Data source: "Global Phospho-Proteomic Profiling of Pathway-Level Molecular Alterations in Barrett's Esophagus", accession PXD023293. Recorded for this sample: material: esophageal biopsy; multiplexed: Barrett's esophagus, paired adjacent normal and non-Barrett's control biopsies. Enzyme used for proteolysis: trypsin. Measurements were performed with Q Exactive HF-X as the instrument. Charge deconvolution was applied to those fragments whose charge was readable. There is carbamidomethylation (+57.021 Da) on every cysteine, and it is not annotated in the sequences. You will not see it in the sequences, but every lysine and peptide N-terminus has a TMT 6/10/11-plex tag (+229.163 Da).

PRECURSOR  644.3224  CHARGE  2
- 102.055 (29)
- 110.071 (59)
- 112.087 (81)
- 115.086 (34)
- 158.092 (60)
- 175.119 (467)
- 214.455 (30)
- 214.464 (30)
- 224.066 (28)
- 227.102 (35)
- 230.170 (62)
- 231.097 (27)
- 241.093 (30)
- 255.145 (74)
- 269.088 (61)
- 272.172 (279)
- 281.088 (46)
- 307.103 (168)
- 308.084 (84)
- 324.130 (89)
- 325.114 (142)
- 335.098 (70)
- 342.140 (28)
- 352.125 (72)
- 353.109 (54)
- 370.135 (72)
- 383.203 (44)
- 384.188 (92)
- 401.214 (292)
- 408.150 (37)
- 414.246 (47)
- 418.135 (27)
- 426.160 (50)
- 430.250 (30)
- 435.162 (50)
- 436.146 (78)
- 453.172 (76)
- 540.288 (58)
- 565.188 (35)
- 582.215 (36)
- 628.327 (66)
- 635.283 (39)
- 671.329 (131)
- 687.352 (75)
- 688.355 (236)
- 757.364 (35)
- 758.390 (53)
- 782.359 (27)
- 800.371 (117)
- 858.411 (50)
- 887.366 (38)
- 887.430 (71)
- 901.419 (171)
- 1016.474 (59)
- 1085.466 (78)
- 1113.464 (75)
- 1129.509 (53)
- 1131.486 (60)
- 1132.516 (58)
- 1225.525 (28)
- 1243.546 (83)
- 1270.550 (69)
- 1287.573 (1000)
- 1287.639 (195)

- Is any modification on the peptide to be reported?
  Modifications to report: none.

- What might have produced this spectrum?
  AEQEAEEPR
Estimated probability: 99%

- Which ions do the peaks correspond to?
  175.12 is y1 | 272.17 is y2 | 401.21 is y3 | 430.25 is b2 | 687.35 is b4 | 758.39 is b5 | 887.43 is b6 | 1016.47 is b7 | 158.09 is y1-NH3 | 255.15 is y2-NH3 | 383.20 is y3-H2O | 384.19 is y3-NH3 | 1287.64 is prec | 102.06 is E immonium | 112.09 is R-NH3 immonium | 230.17 is tag ion

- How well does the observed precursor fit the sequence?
  With a calculated m/z of 644.3226, the error comes to -0.2 ppm.

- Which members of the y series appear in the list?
  y1, y2 and y3.

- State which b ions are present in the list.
  b2, b4, b5, b6 and b7.

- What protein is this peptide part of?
  SH2 domain-containing protein 4A (SH2D4A, Q9H788), residues 106 to 114.